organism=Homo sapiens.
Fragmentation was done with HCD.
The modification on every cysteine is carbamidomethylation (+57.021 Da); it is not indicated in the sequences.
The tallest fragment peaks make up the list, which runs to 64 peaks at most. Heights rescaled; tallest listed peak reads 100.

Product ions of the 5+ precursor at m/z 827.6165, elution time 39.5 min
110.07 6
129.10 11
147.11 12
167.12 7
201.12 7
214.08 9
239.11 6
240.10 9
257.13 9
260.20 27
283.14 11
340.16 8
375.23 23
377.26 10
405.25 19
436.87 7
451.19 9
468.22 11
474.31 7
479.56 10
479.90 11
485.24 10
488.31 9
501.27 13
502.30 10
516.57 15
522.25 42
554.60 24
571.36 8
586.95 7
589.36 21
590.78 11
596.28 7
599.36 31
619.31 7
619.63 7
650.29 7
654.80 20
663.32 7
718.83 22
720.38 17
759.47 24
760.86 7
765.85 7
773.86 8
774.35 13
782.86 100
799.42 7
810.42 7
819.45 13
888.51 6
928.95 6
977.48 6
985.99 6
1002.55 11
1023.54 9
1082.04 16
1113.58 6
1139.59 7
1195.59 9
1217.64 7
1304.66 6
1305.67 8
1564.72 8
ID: HQQQHHQQQQQQPPPPPIPANGQQASSQNEGLTIDLK selected as M+1 - 90%
Mods: none; Elemental formula: C175H274N58O59; Calculated mass: 4132.0223 Da; Intensity explained: 72%; Bonds covered: 18 of 36; From protein: Non-POU domain-containing octamer-binding protein (NONO, Q15233); Organism: Homo sapiens; Precursor neutral mass: 4133.046 Da (M+1 peak); Order not fixed by the main ion series: H1-Q4, H5-Q9, P16-I18, P19-S26, S27-Q28, G31-L32
Peak labels:
110.07 6 imm H
129.10 11 y1-H2O+
147.11 12 y1+
167.12 7 n/a
201.12 7 n/a
214.08 9 n/a
239.11 6 n/a
240.10 9 n/a
257.13 9 internal-QQ
260.20 27 y2+
283.14 11 internal-PAN
340.16 8 internal-PANG
375.23 23 y3+
377.26 10 n/a
405.25 19 internal-PPPI
436.87 7 b10+++
451.19 9 n/a
468.22 11 internal-PANGQ
474.31 7 n/a
479.56 10 b11+++
479.90 11 b11+++ isotope
485.24 10 n/a
488.31 9 y4+
501.27 13 n/a
502.30 10 internal-PPPPI
516.57 15 n/a
522.25 42 b4+
554.60 24 b13+++
571.36 8 n/a
586.95 7 b14+++
589.36 21 y5+
590.78 11 b9++
596.28 7 internal-PANGQQ
599.36 31 internal-PPPPPI
619.31 7 n/a
619.63 7 n/a
650.29 7 n/a
654.80 20 b10++
663.32 7 n/a
718.83 22 b11++
720.38 17 n/a
759.47 24 y7+
760.86 7 n/a
765.85 7 n/a
773.86 8 b12-H2O++
774.35 13 b12-NH3++
782.86 100 b12++
799.42 7 n/a
810.42 7 n/a
819.45 13 n/a
888.51 6 y8+
928.95 6 y18-NH3++
977.48 6 y19-NH3++
985.99 6 y19++
1002.55 11 y9+
1023.54 9 n/a
1082.04 16 b18++
1113.58 6 y10-NH3+
1139.59 7 y22++
1195.59 9 n/a
1217.64 7 y11+
1304.66 6 n/a
1305.67 8 n/a
1564.72 8 b12+